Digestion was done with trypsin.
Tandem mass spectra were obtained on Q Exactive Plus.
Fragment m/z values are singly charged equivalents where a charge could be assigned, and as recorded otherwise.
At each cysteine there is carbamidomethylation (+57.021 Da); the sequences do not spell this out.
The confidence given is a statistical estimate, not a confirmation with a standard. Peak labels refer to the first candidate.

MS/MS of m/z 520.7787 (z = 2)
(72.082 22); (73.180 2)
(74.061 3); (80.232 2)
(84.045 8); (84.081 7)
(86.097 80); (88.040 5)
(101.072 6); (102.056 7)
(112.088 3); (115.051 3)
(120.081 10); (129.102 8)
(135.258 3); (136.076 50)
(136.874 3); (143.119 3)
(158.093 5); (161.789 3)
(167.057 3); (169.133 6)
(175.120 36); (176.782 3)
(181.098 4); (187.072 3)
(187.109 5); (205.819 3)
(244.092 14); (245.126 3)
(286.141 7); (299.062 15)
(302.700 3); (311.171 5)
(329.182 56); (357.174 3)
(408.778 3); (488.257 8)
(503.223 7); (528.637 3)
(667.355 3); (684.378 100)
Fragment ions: -
ID: not identified
Neutral mass: 1039.543 Da